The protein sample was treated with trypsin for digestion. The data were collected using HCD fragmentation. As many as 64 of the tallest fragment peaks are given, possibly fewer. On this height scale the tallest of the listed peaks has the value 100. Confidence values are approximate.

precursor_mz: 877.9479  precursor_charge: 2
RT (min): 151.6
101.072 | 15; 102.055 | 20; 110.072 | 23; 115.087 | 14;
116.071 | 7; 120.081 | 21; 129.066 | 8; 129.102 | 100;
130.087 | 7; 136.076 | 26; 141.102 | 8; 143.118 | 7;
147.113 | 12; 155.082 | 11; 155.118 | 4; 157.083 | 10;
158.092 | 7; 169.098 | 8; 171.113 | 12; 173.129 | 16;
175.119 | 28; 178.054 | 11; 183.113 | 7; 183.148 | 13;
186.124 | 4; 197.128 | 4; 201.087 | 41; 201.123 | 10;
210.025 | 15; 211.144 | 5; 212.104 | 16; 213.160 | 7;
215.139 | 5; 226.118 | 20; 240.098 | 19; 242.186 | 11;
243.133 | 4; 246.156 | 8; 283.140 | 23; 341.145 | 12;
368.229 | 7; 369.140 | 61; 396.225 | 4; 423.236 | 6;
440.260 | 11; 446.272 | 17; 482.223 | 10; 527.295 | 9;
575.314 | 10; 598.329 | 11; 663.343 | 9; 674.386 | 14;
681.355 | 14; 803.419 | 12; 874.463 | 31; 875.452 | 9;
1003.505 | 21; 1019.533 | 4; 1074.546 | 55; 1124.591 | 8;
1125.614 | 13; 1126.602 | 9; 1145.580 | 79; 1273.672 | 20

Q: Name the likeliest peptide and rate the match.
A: (pyro)-QGAELKAAEAEVELSAR
Estimated probability: 99%

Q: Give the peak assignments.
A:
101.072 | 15 [Imm-Q]; 102.055 | 20 [Imm-E]; 110.072 | 23 [none]; 115.087 | 14 [none];
116.071 | 7 [none]; 120.081 | 21 [none]; 129.066 | 8 [internal GA]; 129.102 | 100 [none];
130.087 | 7 [none]; 136.076 | 26 [none]; 141.102 | 8 [none]; 143.118 | 7 [none];
147.113 | 12 [none]; 155.082 | 11 [none]; 155.118 | 4 [none]; 157.083 | 10 [none];
158.092 | 7 [y1-NH3]; 169.098 | 8 [none]; 171.113 | 12 [none]; 173.129 | 16 [internal LS-CO];
175.119 | 28 [y1]; 178.054 | 11 [none]; 183.113 | 7 [internal LS-H2O]; 183.148 | 13 [none];
186.124 | 4 [none]; 197.128 | 4 [none]; 201.087 | 41 [internal AE]; 201.123 | 10 [internal LS];
210.025 | 15 [none]; 211.144 | 5 [none]; 212.104 | 16 [a3]; 213.160 | 7 [none];
215.139 | 5 [internal EL-CO]; 226.118 | 20 [none]; 240.098 | 19 [b3]; 242.186 | 11 [internal LK];
243.133 | 4 [internal EL]; 246.156 | 8 [y2]; 283.140 | 23 [none]; 341.145 | 12 [a4];
368.229 | 7 [none]; 369.140 | 61 [b4]; 396.225 | 4 [none]; 423.236 | 6 [none];
440.260 | 11 [none]; 446.272 | 17 [y4]; 482.223 | 10 [b5]; 527.295 | 9 [none];
575.314 | 10 [y5]; 598.329 | 11 [none]; 663.343 | 9 [b7-H2O]; 674.386 | 14 [y6];
681.355 | 14 [b7]; 803.419 | 12 [y7]; 874.463 | 31 [y8]; 875.452 | 9 [none];
1003.505 | 21 [y9]; 1019.533 | 4 [none]; 1074.546 | 55 [y10]; 1124.591 | 8 [none];
1125.614 | 13 [none]; 1126.602 | 9 [none]; 1145.580 | 79 [y11]; 1273.672 | 20 [y12]

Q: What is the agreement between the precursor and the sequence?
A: The error is -1.9 ppm relative to the theoretical m/z of 877.9496.

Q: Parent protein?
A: Aldehyde dehydrogenase family 16 member A1 (ALDH16A1, Q8IZ83), residues 613 to 629.